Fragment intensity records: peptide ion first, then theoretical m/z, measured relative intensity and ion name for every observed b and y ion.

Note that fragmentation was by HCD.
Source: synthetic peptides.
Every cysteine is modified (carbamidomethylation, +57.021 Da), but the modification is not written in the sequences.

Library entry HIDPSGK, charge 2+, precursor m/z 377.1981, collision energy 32
147.113 38 y1
204.134 38 y2
251.150 45 b2
291.166 26 y3
366.177 52 b3
388.219 100 y4
503.246 9 y5
550.262 7 b5
616.330 12 y6

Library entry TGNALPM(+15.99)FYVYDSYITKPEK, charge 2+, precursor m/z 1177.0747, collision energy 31
147.113 6 y1
159.076 4 b2
273.119 51 b3
276.155 3 y2
344.156 100 b4
373.208 62 y3
457.241 29 b5
501.303 15 y4
554.293 3 b6
602.351 15 y5
715.435 8 y6
826.914 2 y13^2
848.397 2 b8
878.498 5 y7
900.432 3 y14^2
948.958 31 y15^2
965.530 23 y8
1005.500 3 y16^2
1011.460 2 b9
1080.557 12 y9
1243.620 28 y10
1342.689 16 y11
1505.752 14 y12
1652.821 12 y13
1896.909 21 y15

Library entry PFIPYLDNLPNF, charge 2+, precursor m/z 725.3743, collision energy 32
166.086 23 y1
245.128 83 b2
280.129 22 y2
358.213 24 b3
377.182 100 y3
618.329 10 b5
731.413 9 b6
846.440 10 b7
960.483 23 b8
1073.567 9 b9

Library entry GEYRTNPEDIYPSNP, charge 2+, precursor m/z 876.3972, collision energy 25
116.071 9 y1
230.114 13 y2
317.146 3 y3
414.198 96 y4
531.728 7 b9^2
577.262 28 y5
588.270 14 b10^2
607.283 1 b5
669.802 11 b11^2
718.328 6 b12^2
721.326 10 b6
761.844 1 b13^2
818.866 11 b14^2
947.422 5 b8
1031.468 3 y9
1062.449 17 b9
1175.533 40 b10
1338.596 100 b11
1522.681 6 b13
1636.724 4 b14

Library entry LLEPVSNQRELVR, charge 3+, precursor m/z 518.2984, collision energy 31
175.119 4 y1
227.175 17 b2
356.218 2 b3
457.762 2 y7^2
501.278 13 y8^2
550.812 6 y9^2
599.339 100 y10^2
663.860 66 y11^2
720.402 15 y12^2

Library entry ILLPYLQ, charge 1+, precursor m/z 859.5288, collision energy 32
147.076 13 y1
227.175 44 b2
260.160 51 y2
340.259 8 b3
423.224 9 y3
520.277 100 y4
600.376 21 b5
633.361 19 y5
713.460 5 b6

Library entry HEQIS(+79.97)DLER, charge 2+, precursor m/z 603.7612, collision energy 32
175.119 35 y1
267.109 100 b2
304.162 5 y2
395.167 13 b3
417.246 38 y3
508.251 9 b4
532.273 9 y4

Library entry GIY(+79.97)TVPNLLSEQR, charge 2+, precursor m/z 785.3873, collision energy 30
171.113 3 b2
175.119 1 y1
303.178 3 y2
414.142 13 b3
432.220 1 y3
478.762 2 y8^2
515.190 12 b4
519.252 6 y4
614.259 1 b5
632.336 5 y5
745.420 2 y6
859.463 3 y7
956.516 100 y8
1055.584 7 y9
1156.632 8 y10
1399.662 3 y11

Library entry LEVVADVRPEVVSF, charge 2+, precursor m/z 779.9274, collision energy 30
166.086 18 y1
243.134 100 b2
253.118 44 y2
342.202 55 b3
352.187 3 y3
441.271 9 b4
512.308 3 b5
554.803 4 b10^2
604.338 3 b11^2
627.335 3 b6
677.350 4 y6
697.388 3 b13^2
833.452 12 y7
882.504 14 b8
932.520 34 y8
1047.547 24 y9
1108.600 9 b10
1118.584 49 y10
1207.668 19 b11
1217.652 38 y11
1306.737 22 b12
1316.721 20 y12
1393.769 2 b13

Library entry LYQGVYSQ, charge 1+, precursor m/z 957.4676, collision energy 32
147.076 56 y1
234.108 84 y2
277.155 57 b2
397.172 50 y3
405.213 51 b3
462.235 100 b4
553.262 10 y5
561.303 36 b5
681.320 11 y6
724.366 7 b6

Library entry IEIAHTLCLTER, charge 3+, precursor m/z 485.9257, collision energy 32
175.119 21 y1
243.134 55 b2
282.661 3 b5^2
304.162 6 y2
333.184 4 b6^2
356.218 1 b3
405.209 29 y3
515.261 100 y8^2
518.293 26 y4
550.779 44 y9^2
564.314 2 b5
607.322 51 y10^2
665.362 6 b6
671.843 64 y11^2
678.324 56 y5
778.446 1 b7
791.408 53 y6
892.456 93 y7
938.476 2 b8
1029.515 18 y8
1100.552 12 y9